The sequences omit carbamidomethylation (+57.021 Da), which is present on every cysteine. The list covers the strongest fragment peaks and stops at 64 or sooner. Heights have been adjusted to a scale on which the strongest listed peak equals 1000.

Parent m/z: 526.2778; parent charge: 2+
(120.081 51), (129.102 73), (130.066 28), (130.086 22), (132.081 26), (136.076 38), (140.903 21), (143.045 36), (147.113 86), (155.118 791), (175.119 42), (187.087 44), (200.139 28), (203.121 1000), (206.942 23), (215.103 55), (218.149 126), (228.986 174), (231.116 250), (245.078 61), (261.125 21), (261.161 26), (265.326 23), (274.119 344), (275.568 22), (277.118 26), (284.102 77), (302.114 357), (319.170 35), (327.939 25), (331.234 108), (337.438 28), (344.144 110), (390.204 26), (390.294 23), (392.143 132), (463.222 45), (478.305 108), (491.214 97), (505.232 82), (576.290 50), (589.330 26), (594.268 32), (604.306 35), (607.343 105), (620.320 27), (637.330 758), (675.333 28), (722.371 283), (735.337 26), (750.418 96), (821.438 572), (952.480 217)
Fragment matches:
120.081	Imm-F
129.102	y1-H2O
130.086	y1-NH3
147.113	y1
200.139	y2-H2O
203.121	a2
215.103	int. VD
218.149	y2
231.116	b2
245.078	int. DE
261.161	int. FL
277.118	int. EF
331.234	y3
344.144	int. VDE
390.204	int. EFL
392.143	int. DEF
478.305	y4
491.214	int. VDEF
505.232	int. DEFL
589.330	y5-H2O
607.343	y5
722.371	y6
821.438	y7
952.480	y8
First choice: VMVDEFLAK - 99%
Modified residues: none; Elemental formula: C48H78N10O14S; Calculated monoisotopic mass: 1050.5420 Da; Precursor mass error: -0.9 ppm; Explained intensity: 53%; Observed mass: 1050.541 Da; Stretches of unproven order: none

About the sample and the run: Experimental condition: organism: Metallosphaera javensis and Candidatus Micrarchaeota ARM-1; material: whole cells; treatment: co-culture with symbiont ARM-1. The protein sample was treated with trypsin for digestion. The peptide ions were fragmented by HCD; the mass spectrometer was Orbitrap Exploris 480.